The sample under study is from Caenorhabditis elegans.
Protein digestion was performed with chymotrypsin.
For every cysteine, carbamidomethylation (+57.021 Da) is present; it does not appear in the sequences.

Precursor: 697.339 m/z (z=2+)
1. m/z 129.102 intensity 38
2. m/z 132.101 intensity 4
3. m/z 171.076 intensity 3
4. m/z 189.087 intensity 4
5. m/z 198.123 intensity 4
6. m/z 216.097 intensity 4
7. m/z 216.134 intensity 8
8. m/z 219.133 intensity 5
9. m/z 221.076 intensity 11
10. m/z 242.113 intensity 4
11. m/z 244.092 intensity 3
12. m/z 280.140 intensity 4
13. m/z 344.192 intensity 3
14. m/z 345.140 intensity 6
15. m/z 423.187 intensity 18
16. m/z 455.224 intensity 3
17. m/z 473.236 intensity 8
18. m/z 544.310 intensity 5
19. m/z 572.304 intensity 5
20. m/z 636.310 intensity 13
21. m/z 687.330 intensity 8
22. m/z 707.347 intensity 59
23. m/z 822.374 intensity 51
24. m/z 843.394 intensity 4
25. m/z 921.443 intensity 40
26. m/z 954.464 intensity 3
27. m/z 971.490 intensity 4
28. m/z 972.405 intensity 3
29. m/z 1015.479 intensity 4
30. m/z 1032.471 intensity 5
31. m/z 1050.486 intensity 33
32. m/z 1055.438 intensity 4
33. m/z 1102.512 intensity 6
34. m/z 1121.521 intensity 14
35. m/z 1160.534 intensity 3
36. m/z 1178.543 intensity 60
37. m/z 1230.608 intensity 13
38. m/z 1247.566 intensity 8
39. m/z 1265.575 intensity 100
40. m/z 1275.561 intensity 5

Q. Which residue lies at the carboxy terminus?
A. That is tyrosine (Y).

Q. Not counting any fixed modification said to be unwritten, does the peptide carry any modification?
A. None to report.

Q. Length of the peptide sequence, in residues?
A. Peptide length = 14 residues.

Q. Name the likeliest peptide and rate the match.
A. KSGAEVDAGRPGSY
P(correct): 99%

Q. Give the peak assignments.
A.
- b2-H2O+, 198.123
- int SGA, 216.097
- b2+, 216.134
- int PGS, 242.113
- int DAG, 244.092
- b4+, 344.192
- int SGAE, 345.140
- y4+, 423.187
- b5-H2O+, 455.224
- b5+, 473.236
- a6+, 544.310
- b6+, 572.304
- y6+, 636.310
- b7+, 687.330
- y7+, 707.347
- y8+, 822.374
- y9+, 921.443
- b10-NH3+, 954.464
- b10+, 971.490
- y10-H2O+, 1032.471
- y10+, 1050.486
- y11+, 1121.521
- y12-H2O+, 1160.534
- y12+, 1178.543
- y13-H2O+, 1247.566
- y13+, 1265.575

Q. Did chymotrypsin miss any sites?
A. It has none.

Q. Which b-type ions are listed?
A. b2, b4, b5, b6, b7 and b10.

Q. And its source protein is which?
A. Medium-chain specific acyl-CoA dehydrogenase, mitochondrial (acdh-7, Q22781), residues 326 to 339.

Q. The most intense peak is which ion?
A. The peak at m/z 1265.575 is the ion y13+, which here means the last 13 residues (SGAEVDAGRPGSY), charge 1+.